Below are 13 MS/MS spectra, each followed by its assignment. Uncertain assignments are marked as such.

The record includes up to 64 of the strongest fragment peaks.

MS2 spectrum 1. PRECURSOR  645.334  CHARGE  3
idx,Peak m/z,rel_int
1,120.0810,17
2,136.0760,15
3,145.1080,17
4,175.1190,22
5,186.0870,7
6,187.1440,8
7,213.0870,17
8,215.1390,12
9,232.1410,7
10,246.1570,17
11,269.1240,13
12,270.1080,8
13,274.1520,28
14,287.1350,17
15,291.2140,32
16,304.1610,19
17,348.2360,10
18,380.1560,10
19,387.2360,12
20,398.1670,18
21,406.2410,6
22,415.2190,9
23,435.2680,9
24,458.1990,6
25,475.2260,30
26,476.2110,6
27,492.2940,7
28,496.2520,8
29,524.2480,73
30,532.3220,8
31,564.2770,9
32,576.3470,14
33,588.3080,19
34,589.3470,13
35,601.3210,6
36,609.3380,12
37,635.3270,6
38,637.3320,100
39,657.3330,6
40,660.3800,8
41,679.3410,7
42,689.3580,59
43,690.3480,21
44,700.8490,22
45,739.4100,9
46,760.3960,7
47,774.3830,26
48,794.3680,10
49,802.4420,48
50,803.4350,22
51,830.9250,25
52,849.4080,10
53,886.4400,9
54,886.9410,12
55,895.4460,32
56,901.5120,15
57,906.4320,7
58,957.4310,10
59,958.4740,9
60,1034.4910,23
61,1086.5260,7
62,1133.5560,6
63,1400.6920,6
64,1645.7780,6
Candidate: [iTRAQ4plex]-ELFSNLQEFAGPSGK[iTRAQ4plex] and a sodium ion in place of a proton (+21.982 Da), position not fixed by the fragments (prob. 90%)
What each peak is:
- 120.08: immonium F
- 145.11: tag ion
- 246.16: a_1
- 274.15: b_1
- 291.21: y_1
- 348.24: y_2
- 387.24: b_2
- 435.27: y_3
- 532.32: y_4
- 589.35: y_5
- 657.33: y_11²⁺
- 660.38: y_6
- 700.85: y_12²⁺
- 774.38: y_13²⁺
- 830.93: y_14²⁺
- 958.47: y_8
- 1086.53: y_9
- 1400.69: y_12

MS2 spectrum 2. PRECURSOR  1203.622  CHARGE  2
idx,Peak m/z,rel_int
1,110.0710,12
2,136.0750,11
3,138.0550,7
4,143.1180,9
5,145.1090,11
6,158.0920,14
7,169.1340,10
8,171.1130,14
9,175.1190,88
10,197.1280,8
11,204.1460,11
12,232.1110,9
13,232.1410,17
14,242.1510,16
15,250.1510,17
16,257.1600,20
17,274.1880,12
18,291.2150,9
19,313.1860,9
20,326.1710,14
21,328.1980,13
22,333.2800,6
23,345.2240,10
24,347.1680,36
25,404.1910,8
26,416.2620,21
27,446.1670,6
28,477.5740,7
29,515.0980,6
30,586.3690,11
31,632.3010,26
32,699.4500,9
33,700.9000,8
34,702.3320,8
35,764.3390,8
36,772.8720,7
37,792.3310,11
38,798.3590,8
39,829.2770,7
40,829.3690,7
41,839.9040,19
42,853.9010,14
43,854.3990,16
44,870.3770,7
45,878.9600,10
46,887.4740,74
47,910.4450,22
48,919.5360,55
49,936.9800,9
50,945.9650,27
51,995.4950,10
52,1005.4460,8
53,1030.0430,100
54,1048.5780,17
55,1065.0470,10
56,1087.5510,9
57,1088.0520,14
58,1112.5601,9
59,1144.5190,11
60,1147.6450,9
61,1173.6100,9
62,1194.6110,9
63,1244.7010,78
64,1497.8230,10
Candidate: [iTRAQ4plex]-SN[Deamidated]GLDC[Carbamidomethyl]VNRPVEGYLAVAAVR as its M+1 isotope (prob. 90%)
Modified residues: an iTRAQ 4-plex tag on the N-terminus, deamidation on N2 and carbamidomethylation on C6 | Bonds covered: 17 of 20 | Organism: Mus musculus
What each peak is:
- 136.08: immonium Y
- 143.12: int(GL-CO)
- 145.11: tag ion
- 158.09: y_1-NH3
- 169.13: int(PV-CO)
- 171.11: int(GL)
- 175.12: y_1
- 197.13: int(PV)
- 204.15: a_1
- 232.14: b_1
- 242.15: int(AVA)
- 257.16: y_2-NH3
- 274.19: y_2
- 313.19: int(AVAA)
- 326.17: int(PVE)
- 328.20: y_3-NH3
- 345.22: y_3
- 347.17: b_2
- 404.19: b_3
- 416.26: y_4
- 446.17: int(GLDC[Carbamidomethyl])
- 586.37: y_6
- 632.30: b_5
- 699.45: y_7
- 700.90: y_13²⁺
- 764.34: a_6
- 792.33: b_6
- 853.90: b_14²⁺
- 854.40: b_14²⁺ 13C
- 878.96: y_16-NH3²⁺
- 887.47: y_16²⁺
- 910.45: b_15²⁺
- 919.54: y_9
- 945.97: b_16²⁺
- 995.50: b_17²⁺
- 1005.45: b_8
- 1030.04: y_19²⁺
- 1048.58: y_10
- 1087.55: y_20²⁺
- 1088.05: y_20²⁺ 13C
- 1144.52: b_9-NH3
- 1147.65: y_11
- 1194.61: parent-NH3²⁺
- 1244.70: y_12
- 1497.82: y_14-NH3

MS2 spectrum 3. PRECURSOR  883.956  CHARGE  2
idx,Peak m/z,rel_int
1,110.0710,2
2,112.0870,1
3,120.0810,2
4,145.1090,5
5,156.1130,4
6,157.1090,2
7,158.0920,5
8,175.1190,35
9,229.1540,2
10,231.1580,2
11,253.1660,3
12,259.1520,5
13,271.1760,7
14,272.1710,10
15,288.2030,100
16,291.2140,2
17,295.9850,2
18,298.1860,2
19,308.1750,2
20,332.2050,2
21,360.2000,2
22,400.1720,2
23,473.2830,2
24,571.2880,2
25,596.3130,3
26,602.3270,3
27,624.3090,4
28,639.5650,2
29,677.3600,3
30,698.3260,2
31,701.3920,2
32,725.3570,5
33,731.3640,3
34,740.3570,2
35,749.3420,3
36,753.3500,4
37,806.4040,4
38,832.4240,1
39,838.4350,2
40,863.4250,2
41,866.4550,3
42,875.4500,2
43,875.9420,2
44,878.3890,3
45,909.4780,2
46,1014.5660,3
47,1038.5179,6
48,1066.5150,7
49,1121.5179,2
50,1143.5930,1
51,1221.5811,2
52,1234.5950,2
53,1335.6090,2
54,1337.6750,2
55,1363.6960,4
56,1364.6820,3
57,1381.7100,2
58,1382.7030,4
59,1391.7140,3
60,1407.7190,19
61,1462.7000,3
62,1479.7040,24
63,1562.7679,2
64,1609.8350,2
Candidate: [iTRAQ4plex]-NTLEEIAELQGDIR plus a sodium ion in place of a proton (+21.982 Da), site not determined (prob. 90%)
Organism: Mus musculus
What each peak is:
- 112.09: immonium R-NH3
- 145.11: tag ion
- 157.11: y_1-H2O
- 158.09: y_1-NH3
- 175.12: y_1
- 231.16: a_1
- 259.15: b_1
- 271.18: y_2-NH3
- 288.20: y_2
- 332.21: a_2
- 360.20: b_2
- 473.28: b_3
- 571.29: y_5-NH3
- 596.31: a_4
- 624.31: b_4
- 701.39: y_6
- 725.36: a_5
- 753.35: b_5
- 875.45: parent-NH3²⁺
- 1014.57: y_9
- 1038.52: a_8
- 1066.52: b_8
- 1143.59: y_10
- 1364.68: b_11
- 1407.72: y_12
- 1479.70: b_12

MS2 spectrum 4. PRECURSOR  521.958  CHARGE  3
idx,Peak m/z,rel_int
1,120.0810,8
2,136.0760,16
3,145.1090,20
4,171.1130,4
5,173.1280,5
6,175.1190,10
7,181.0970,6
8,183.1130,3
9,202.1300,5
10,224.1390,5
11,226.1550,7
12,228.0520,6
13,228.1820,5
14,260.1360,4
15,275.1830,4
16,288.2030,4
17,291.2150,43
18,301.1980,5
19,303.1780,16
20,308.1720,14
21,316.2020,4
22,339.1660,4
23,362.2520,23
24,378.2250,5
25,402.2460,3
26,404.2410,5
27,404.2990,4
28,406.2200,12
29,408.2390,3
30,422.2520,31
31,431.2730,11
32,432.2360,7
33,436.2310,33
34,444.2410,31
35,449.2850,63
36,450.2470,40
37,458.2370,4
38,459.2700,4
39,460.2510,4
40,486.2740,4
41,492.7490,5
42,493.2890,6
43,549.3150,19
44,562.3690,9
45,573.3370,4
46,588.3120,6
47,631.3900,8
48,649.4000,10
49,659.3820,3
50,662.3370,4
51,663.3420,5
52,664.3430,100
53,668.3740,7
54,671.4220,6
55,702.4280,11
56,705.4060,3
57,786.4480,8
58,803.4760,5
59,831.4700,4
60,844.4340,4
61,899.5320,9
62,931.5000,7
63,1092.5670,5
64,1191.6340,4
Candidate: [iTRAQ4plex]-YQLDPT[Dehydrated]ASISAK[iTRAQ4plex] (prob. 65%) or [iTRAQ4plex]-YQLDPTAS[Dehydrated]ISAK[iTRAQ4plex] (prob. 20%)
These differ only in where the modification sits.
Organism: Mus musculus
What each peak is under the best match:
- 136.08: immonium Y
- 145.11: tag ion
- 181.10: int(PT[Dehydrated])
- 291.22: y_1
- 308.17: b_1
- 316.20: y_5-H2O²⁺
- 339.17: int(PT[Dehydrated]AS)
- 362.25: y_2
- 408.24: a_2
- 431.27: y_3-H2O
- 436.23: b_2
- 449.29: y_3
- 549.32: b_3
- 562.37: y_4
- 631.39: y_5-H2O
- 649.40: y_5
- 664.34: b_4
- 702.43: y_6-H2O
- 786.45: y_7-NH3
- 803.48: y_7
- 844.43: b_6

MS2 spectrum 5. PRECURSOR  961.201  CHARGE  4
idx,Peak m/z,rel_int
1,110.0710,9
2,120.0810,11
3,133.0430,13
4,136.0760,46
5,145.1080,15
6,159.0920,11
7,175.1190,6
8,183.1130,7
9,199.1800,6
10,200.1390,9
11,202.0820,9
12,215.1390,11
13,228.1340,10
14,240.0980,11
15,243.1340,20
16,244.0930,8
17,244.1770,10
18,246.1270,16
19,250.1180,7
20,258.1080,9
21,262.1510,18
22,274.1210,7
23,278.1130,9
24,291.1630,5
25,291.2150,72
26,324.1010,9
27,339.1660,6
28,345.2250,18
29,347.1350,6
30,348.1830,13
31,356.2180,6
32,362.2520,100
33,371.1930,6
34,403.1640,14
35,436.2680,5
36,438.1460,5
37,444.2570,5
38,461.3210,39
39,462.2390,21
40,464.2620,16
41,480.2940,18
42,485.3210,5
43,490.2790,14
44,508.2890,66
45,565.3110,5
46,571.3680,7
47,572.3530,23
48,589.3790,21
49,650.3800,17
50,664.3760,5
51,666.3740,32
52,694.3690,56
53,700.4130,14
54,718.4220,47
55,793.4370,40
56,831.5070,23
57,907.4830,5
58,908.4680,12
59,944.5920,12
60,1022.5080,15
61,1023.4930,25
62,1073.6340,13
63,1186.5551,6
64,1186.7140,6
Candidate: [iTRAQ4plex]-VTYWVN[Deamidated]DYNSNSC[Carbamidomethyl]DQNLNYC[Carbamidomethyl]IELIEQVAK[iTRAQ4plex] (prob. 60%) or [iTRAQ4plex]-VTYWVNDYN[Deamidated]SNSC[Carbamidomethyl]DQNLNYC[Carbamidomethyl]IELIEQVAK[iTRAQ4plex] (prob. 10%) or [iTRAQ4plex]-VTYWVNDYNSN[Deamidated]SC[Carbamidomethyl]DQNLNYC[Carbamidomethyl]IELIEQVAK[iTRAQ4plex] (prob. 10%) or [iTRAQ4plex]-VTYWVNDYNSNSC[Carbamidomethyl]DQNLN[Deamidated]YC[Carbamidomethyl]IELIEQVAK[iTRAQ4plex] (prob. 5%)
These differ only in where the modification sits.
Organism: Mus musculus
What each peak is under the best match:
- 133.04: immonium C(cam)
- 136.08: immonium Y
- 145.11: tag ion
- 159.09: immonium W
- 200.14: int(NL-CO)
- 202.08: int(NS)
- 215.14: int(IE-CO)
- 228.13: int(NL)
- 240.10: int(EQ-H2O)
- 243.13: int(IE)
- 244.09: int(DQ)
- 244.18: b_1
- 246.13: int(C[Carbamidomethyl]I-CO)
- 250.12: int(YN-CO)
- 258.11: int(EQ)
- 274.12: int(C[Carbamidomethyl]I)
- 278.11: int(YN)
- 291.22: y_1
- 324.10: int(YC[Carbamidomethyl])
- 345.23: b_2
- 356.22: int(IEL)
- 362.25: y_2
- 371.19: int(IEQ)
- 403.16: int(C[Carbamidomethyl]IE)
- 438.15: int(NYC[Carbamidomethyl])
- 461.32: y_3
- 480.29: a_3
- 490.28: b_3-H2O
- 508.29: b_3
- 571.37: y_4-H2O
- 572.35: y_4-NH3
- 589.38: y_4
- 666.37: a_4
- 694.37: b_4
- 700.41: y_5-H2O
- 718.42: y_5
- 793.44: b_5
- 831.51: y_6
- 908.47: b_6
- 944.59: y_7
- 1023.49: b_7
- 1073.63: y_8
- 1186.56: b_8
- 1186.71: y_9

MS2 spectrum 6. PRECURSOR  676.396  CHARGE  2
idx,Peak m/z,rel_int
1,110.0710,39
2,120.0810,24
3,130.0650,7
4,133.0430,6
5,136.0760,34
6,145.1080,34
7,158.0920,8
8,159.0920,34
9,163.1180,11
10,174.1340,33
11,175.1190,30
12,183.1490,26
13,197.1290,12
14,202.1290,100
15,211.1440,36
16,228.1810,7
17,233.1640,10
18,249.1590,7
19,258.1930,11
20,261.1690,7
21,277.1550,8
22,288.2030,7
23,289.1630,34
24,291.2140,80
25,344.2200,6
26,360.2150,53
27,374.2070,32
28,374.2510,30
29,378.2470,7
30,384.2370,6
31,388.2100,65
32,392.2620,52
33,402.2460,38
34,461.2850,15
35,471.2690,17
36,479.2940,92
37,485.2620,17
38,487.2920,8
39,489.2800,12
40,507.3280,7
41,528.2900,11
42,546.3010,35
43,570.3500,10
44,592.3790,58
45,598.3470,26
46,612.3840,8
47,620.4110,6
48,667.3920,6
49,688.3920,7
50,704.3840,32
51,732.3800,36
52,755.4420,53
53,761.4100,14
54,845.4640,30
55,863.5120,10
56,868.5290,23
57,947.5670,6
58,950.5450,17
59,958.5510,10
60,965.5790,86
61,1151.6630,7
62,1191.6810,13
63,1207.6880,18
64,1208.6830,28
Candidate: unknown

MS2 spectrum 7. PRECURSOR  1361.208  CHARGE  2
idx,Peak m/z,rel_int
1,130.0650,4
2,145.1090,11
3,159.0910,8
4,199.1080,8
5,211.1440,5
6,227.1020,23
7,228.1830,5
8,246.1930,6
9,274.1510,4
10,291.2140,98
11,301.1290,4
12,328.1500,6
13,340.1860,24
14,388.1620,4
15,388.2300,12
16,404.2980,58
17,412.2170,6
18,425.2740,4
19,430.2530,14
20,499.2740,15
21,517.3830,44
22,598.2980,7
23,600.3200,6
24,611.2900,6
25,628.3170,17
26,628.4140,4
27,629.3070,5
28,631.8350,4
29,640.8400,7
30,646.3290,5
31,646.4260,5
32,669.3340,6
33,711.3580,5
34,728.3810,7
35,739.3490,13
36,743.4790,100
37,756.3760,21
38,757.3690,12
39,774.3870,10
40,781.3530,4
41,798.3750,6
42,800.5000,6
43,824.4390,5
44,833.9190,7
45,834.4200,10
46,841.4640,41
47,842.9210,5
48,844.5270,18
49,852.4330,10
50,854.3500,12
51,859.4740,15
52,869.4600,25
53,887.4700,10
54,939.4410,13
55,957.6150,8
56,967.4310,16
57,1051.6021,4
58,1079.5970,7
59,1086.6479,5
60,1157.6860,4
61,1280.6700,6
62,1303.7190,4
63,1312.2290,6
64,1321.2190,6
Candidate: none found

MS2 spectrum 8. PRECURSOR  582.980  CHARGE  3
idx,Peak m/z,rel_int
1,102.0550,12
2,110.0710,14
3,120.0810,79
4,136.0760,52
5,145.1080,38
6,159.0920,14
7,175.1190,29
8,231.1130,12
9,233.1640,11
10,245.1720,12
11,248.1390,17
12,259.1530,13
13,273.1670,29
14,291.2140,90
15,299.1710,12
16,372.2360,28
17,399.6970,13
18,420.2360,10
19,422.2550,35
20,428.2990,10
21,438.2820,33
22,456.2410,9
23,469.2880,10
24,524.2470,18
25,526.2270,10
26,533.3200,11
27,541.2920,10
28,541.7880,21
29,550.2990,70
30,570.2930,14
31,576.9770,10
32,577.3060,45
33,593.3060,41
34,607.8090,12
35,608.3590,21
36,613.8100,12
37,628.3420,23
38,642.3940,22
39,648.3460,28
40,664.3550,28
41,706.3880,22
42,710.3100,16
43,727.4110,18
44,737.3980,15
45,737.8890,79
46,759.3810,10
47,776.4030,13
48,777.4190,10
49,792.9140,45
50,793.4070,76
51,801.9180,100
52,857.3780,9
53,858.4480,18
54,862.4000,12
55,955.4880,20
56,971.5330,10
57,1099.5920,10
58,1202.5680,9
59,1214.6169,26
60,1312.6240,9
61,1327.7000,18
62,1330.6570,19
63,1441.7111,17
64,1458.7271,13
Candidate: [iTRAQ4plex]-QFIDQLVESVMK[iTRAQ4plex], carrying a sodium ion in place of a proton (+21.982 Da) at an undetermined site (prob. 90%)
What each peak is:
- 120.08: immonium F
- 145.11: tag ion
- 245.17: a_1
- 273.17: b_1
- 291.21: y_1
- 420.24: b_2
- 422.26: y_2
- 533.32: b_3
- 541.29: y_8-H2O²⁺
- 541.79: y_8-NH3²⁺
- 550.30: y_8²⁺
- 576.98: parent-H2O³⁺
- 577.31: parent-NH3³⁺
- 607.81: y_9²⁺
- 608.36: y_4
- 648.35: b_4
- 664.36: y_10²⁺
- 737.89: y_11²⁺
- 759.38: y_5
- 776.40: b_5
- 858.45: y_6
- 971.53: y_7
- 1099.59: y_8
- 1214.62: y_9
- 1327.70: y_10

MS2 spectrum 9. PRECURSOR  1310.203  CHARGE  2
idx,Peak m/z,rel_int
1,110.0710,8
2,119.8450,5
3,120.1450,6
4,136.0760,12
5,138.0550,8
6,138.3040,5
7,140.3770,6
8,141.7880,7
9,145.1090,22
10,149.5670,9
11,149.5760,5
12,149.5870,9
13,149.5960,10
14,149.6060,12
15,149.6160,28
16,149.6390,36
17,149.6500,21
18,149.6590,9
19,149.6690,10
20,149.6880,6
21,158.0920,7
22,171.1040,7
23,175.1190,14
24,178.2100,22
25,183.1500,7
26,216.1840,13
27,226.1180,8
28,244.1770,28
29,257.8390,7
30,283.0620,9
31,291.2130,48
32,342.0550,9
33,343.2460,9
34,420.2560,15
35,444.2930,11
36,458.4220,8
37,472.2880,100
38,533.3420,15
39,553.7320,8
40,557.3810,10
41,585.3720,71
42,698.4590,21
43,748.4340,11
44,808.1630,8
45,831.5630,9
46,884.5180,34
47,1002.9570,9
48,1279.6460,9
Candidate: [iTRAQ4plex]-VVELLADIVQN[Deamidated]SSLEDSQIEK[iTRAQ4plex] as its M+1 isotope (prob. 65%) or [iTRAQ4plex]-VVELLADIVQ[Deamidated]NSSLEDSQIEK[iTRAQ4plex] as its M+1 isotope (prob. 20%)
Organism: Mus musculus
What each peak is under the best match:
- 145.11: tag ion
- 216.18: a_1
- 244.18: b_1
- 291.21: y_1
- 343.25: b_2
- 420.26: y_2
- 444.29: a_3
- 472.29: b_3
- 533.34: y_3
- 557.38: a_4
- 585.37: b_4
- 698.46: b_5
- 748.43: y_5
- 884.52: b_7
- 1279.65: y_10

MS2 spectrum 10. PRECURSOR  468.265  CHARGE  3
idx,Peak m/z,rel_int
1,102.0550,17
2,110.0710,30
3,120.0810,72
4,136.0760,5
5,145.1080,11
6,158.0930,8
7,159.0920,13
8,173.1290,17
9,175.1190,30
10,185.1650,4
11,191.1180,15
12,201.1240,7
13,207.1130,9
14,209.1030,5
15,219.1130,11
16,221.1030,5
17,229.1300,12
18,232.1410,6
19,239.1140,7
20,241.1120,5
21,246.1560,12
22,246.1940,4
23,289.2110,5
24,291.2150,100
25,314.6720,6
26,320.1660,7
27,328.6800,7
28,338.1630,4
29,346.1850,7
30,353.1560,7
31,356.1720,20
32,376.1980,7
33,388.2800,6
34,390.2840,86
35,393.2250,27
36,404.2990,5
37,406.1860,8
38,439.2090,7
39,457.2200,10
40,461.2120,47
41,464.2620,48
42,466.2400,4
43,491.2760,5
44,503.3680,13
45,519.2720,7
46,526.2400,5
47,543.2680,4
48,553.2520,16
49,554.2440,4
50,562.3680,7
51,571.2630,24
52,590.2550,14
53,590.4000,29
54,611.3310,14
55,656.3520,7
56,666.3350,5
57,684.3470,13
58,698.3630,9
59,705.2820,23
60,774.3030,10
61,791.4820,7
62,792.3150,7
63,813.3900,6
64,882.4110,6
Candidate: FAHTNIESLVK[iTRAQ4plex] (prob. 99%)
Modified residues: an iTRAQ 4-plex tag on K11 | Bonds covered: 9 of 10 | Organism: Mus musculus
What each peak is:
- 102.06: immonium E
- 110.07: immonium H
- 120.08: immonium F
- 145.11: tag ion
- 173.13: int(SL-CO)
- 191.12: a_2
- 201.12: int(SL)
- 209.10: int(AH)
- 219.11: b_2
- 221.10: int(HT-H2O)
- 239.11: int(HT)
- 291.22: y_1
- 338.16: b_3-H2O
- 353.16: int(HTN)
- 356.17: b_3
- 390.28: y_2
- 439.21: b_4-H2O
- 457.22: b_4
- 466.24: int(HTNI)
- 503.37: y_3
- 543.27: a_5
- 553.25: b_5-H2O
- 571.26: b_5
- 590.40: y_4
- 656.35: a_6
- 666.34: b_6-H2O
- 684.35: b_6
- 813.39: b_7
- 882.41: b_8-H2O

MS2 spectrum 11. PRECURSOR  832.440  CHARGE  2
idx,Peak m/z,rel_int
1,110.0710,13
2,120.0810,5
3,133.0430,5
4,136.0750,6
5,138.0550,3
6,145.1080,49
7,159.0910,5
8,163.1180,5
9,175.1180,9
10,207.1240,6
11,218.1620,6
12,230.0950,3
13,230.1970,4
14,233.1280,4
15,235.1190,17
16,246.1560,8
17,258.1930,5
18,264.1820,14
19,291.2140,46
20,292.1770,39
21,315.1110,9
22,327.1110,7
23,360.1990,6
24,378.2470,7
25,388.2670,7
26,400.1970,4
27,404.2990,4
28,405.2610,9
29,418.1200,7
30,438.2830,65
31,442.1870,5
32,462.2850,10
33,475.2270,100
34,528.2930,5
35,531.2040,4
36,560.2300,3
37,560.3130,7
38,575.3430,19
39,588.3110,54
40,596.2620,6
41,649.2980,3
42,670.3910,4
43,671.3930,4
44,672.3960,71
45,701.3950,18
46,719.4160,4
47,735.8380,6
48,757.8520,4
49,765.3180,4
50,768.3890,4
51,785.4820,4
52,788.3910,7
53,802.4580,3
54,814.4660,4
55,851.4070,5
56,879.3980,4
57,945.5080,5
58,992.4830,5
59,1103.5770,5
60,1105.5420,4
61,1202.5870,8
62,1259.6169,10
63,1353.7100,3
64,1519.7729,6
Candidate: [iTRAQ4plex]-FIGPC[Carbamidomethyl]C[Carbamidomethyl]LPHFK[iTRAQ4plex] (prob. 99%)
Modified residues: an iTRAQ 4-plex tag on the N-terminus, carbamidomethylation on C5, carbamidomethylation on C6 and an iTRAQ 4-plex tag on K11 | Bonds covered: 10 of 10 | Organism: Mus musculus | Specificity: one end was not made by the enzyme
What each peak is:
- 110.07: immonium H
- 120.08: immonium F
- 133.04: immonium C(cam)
- 145.11: tag ion
- 207.12: int(PH-CO)
- 235.12: int(PH)
- 264.18: a_1
- 291.21: y_1
- 292.18: b_1
- 315.11: int(GPC[Carbamidomethyl])
- 405.26: b_2
- 418.12: int(PC[Carbamidomethyl]C[Carbamidomethyl])
- 438.28: y_2
- 462.29: b_3
- 531.20: int(PC[Carbamidomethyl]C[Carbamidomethyl]L)
- 575.34: y_3
- 672.40: y_4
- 765.32: int(PC[Carbamidomethyl]C[Carbamidomethyl]LPH)
- 785.48: y_5
- 851.41: a_6
- 879.40: b_6
- 945.51: y_6
- 992.48: b_7
- 1105.54: y_7
- 1202.59: y_8
- 1259.62: y_9

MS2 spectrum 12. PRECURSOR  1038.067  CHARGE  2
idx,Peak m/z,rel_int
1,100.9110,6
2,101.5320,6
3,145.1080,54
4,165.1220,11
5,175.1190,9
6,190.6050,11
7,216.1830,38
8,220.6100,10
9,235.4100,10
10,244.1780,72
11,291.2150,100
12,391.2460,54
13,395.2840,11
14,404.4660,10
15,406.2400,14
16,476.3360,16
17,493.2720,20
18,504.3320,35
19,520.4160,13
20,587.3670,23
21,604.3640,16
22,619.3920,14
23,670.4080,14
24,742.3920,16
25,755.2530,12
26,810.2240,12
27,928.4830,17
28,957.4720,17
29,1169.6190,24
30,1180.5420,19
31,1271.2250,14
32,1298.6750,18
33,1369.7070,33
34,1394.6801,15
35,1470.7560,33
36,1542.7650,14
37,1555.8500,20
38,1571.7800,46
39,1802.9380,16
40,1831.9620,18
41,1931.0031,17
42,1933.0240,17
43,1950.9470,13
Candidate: unassigned

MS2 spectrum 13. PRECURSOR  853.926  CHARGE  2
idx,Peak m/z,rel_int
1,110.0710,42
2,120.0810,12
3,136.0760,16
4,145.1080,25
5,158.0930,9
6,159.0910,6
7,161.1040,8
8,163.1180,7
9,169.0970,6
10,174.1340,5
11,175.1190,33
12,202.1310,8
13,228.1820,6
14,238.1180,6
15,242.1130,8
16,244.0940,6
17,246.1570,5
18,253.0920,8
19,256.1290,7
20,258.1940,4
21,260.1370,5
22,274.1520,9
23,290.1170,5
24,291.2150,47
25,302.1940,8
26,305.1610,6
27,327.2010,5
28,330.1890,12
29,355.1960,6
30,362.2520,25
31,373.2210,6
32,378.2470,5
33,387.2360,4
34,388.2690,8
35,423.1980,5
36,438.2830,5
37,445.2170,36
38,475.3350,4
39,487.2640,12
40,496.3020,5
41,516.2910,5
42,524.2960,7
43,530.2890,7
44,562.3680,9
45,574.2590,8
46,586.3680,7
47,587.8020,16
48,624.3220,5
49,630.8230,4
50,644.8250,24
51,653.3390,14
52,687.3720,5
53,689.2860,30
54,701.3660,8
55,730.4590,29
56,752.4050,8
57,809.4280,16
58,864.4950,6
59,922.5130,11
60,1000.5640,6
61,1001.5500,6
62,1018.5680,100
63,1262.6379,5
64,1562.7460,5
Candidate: [iTRAQ4plex]-GQN[Deamidated]EDPGSLLTQFR (prob. 99%)
Modified residues: an iTRAQ 4-plex tag on the N-terminus and deamidation on N3 | Bonds covered: 7 of 13 | Organism: Mus musculus
What each peak is:
- 120.08: immonium F
- 145.11: tag ion
- 158.09: y_1-NH3
- 174.13: a_1
- 175.12: y_1
- 202.13: b_1
- 242.11: int(PGS)
- 302.19: a_2
- 305.16: y_2-NH3
- 330.19: b_2
- 355.20: int(PGSL)
- 445.22: b_3
- 574.26: b_4
- 689.29: b_5
- 864.50: y_7
- 1000.56: y_9-H2O
- 1001.55: y_9-NH3
- 1018.57: y_9
- 1262.64: y_11

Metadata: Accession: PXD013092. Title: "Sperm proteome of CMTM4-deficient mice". Sample source (organism): Mus musculus. Experimental condition: material: sperm; itraq mix: Cmtm4 knockout and wild type. Protease: trypsin. Which instrument? Q Exactive.